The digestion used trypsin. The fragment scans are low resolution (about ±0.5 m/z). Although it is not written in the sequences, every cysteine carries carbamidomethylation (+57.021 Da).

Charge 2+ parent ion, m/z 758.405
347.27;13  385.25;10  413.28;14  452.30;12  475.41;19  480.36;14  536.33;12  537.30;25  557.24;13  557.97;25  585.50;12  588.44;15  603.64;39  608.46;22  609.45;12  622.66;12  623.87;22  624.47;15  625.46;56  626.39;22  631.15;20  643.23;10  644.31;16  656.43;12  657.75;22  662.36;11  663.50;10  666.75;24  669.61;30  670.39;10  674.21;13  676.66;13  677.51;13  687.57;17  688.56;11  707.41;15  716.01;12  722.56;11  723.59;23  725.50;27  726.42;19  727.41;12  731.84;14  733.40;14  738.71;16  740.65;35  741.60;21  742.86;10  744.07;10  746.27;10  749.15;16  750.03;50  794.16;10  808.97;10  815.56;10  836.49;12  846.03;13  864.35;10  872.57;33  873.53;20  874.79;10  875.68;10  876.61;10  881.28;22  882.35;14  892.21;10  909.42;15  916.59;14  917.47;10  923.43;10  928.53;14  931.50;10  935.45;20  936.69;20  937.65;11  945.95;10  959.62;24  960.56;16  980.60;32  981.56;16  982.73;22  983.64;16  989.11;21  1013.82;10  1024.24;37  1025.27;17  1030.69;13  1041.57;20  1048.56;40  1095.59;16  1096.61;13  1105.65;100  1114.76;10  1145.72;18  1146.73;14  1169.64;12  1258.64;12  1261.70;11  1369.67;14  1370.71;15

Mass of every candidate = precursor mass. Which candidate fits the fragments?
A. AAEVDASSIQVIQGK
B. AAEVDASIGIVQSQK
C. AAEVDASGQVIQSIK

C; AAEVDASGQVIQSIK. Matches among the b and y ions: 11 for A, 11 for B and 18 for C.

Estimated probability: 99%
Peak identities: y3 347.27, y4 475.41, y5 588.44, y7 815.56, y8 872.57, y9 959.62, y10 1030.69, y11 1145.72, b6 557.24, b7 644.31, b10 928.53, b11 1041.57, b12 1169.64, b14 1369.67, y6 or y13(2+) 687.57, y8 iso1 873.53, y9 iso1 960.56, y11 iso1 1146.73, b14 iso1 1370.71